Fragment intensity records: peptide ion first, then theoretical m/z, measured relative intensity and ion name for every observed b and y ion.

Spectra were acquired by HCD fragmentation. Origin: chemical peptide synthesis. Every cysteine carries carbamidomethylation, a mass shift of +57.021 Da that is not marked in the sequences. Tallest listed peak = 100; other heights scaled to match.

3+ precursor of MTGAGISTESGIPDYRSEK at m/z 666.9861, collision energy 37
147.113	6	y1
233.095	16	b2
276.155	1	y2
290.117	6	b3
341.680	3	y5(2+)
361.154	2	b4
363.187	3	y3
418.175	3	b5
447.719	18	y7(2+)
519.289	4	y4
531.260	3	b6
576.288	2	y10(2+)
618.292	1	b7
682.352	94	y5
691.333	2	y12(2+)
734.849	4	y13(2+)
791.391	1	y14(2+)
797.379	11	y6
855.421	1	y16(2+)
883.931	2	y17(2+)
894.432	100	y7
1007.516	5	y8
1064.537	15	y9
1151.569	23	y10
1280.612	10	y11
1381.659	8	y12
1468.691	17	y13

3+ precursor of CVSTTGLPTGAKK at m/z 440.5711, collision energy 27
147.113	6	y1
260.106	8	b2
275.208	2	y2
301.187	86	y6(2+)
346.245	1	y3
347.138	1	b3
403.266	12	y4
436.764	5	y9(2+)
487.287	1	y10(2+)
504.314	20	y5
530.803	21	y11(2+)
601.367	100	y6
606.255	17	b6
714.451	1	y7
719.339	2	b7
771.472	4	y8
872.520	4	y9

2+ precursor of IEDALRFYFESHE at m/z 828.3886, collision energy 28
148.060	20	y1
243.134	14	b2
285.119	90	y2
358.161	14	b3
372.151	80	y3
501.194	25	y4
648.262	19	y5
649.812	41	y10(2+)
707.325	47	y11(2+)
754.862	54	b12(2+)
771.847	18	y12(2+)
811.326	12	y6
845.452	9	b7
1008.515	28	b8
1114.495	9	y8
1155.583	16	b9
1284.626	70	b10
1371.658	100	b11

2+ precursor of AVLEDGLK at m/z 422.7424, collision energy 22
147.113	1	y1
171.113	30	b2
260.197	1	y2
284.197	2	b3
317.218	3	y3
337.690	10	y6(2+)
387.224	4	y7(2+)
413.239	1	b4
432.245	4	y4
528.266	1	b5
561.288	14	y5
674.372	100	y6
698.372	1	b7
773.440	3	y7

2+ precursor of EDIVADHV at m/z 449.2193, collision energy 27
118.086	2	y1
245.077	27	b2
255.145	24	y2
270.642	6	y5(2+)
327.184	6	y6(2+)
358.161	8	b3
370.172	16	y3
441.209	100	y4
540.278	87	y5
653.362	24	y6
768.389	5	y7

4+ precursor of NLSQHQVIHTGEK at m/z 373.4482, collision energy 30
147.113	100	y1
228.134	25	b2
276.155	30	y2
286.145	31	y5(2+)
333.177	45	y3
342.687	28	y6(2+)
350.189	62	y9(3+)
386.872	18	b10(3+)
392.222	15	y7(2+)
404.209	26	b7(2+)
421.886	75	y11(3+)
434.225	75	y4
524.780	91	y9(2+)
571.283	71	y5
580.284	35	b5
608.315	21	b11(2+)
632.326	20	y11(2+)
684.367	19	y6
911.495	17	y8

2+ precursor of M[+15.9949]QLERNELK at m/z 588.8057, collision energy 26
147.113	47	y1
260.197	87	y2
276.101	22	b2
389.185	11	b3
394.690	2	b6(2+)
459.211	47	b7(2+)
515.288	3	y8(2+)
515.753	20	b8(2+)
518.228	10	b4
659.383	18	y5
788.426	14	y6
901.510	32	y7
917.415	100	b7
1029.569	3	y8
1030.499	74	b8